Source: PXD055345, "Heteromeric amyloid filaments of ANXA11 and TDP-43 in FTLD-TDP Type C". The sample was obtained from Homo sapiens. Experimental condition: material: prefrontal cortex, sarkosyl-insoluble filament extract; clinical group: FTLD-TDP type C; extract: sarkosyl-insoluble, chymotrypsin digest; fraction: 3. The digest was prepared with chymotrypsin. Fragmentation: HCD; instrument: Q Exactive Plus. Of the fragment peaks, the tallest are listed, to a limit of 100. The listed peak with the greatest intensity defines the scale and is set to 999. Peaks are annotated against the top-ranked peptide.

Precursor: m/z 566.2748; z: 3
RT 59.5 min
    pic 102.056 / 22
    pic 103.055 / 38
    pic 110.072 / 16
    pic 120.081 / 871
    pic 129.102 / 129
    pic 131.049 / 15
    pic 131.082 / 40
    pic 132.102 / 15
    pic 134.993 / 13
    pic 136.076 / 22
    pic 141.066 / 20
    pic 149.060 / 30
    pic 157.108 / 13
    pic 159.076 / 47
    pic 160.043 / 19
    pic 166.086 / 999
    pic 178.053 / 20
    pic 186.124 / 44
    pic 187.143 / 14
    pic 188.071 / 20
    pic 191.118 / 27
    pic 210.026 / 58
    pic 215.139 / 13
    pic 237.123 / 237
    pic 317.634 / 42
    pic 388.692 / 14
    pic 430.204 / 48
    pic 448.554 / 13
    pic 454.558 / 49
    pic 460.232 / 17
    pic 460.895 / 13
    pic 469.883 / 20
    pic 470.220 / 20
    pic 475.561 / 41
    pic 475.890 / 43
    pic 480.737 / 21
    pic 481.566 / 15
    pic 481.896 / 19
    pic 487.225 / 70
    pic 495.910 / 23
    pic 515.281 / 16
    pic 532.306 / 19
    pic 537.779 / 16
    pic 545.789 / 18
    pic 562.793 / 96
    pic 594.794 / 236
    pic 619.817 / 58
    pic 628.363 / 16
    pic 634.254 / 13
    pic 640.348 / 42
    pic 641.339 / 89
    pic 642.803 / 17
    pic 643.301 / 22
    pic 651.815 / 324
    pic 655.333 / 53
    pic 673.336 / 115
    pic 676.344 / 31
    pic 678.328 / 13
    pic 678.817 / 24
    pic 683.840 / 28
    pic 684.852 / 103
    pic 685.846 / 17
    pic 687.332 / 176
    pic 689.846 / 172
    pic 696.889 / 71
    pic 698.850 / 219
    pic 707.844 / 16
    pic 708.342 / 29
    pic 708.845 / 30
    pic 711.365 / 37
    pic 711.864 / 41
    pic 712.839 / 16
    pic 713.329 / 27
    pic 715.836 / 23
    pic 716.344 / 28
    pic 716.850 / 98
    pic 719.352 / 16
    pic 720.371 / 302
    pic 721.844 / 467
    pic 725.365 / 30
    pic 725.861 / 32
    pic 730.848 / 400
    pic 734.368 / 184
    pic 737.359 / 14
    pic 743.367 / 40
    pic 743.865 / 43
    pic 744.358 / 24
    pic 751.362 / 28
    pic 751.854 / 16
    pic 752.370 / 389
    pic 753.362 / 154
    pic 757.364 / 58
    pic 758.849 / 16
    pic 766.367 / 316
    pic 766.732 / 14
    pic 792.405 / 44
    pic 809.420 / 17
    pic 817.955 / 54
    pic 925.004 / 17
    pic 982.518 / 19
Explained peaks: 166.086 [y1], 237.123 [y2], 430.204 [b4], 487.225 [b5], 317.634 [b6²⁺], 480.737 [b9²⁺], 594.794 [b11²⁺], 651.815 [b12²⁺], 687.332 [b13²⁺], 730.848 [b14²⁺], 766.367 [b15²⁺], 642.803 [b12-H2O²⁺], 643.301 [b12-NH3²⁺], 678.328 [b13-H2O²⁺], 678.817 [b13-NH3²⁺], 721.844 [b14-H2O²⁺], 757.364 [b15-H2O²⁺], 131.082 [int AS-CO], 141.066 [int AS-H2O], 159.076 [int AS], 102.056 [imm. E], 120.081 [imm. F]
Shortlist:
#1 RSGEGM(+15.99)GIRLDNASAF	99%
Mods: oxidation on M6 | Molecular formula: C69H113N23O25S | Precursor mass error: +1.6 ppm | Matched intensity: 54% | Cleavages seen: 9 of 15 | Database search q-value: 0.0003 | Protein match: Pyruvate carboxylase, mitochondrial (PC, P11498)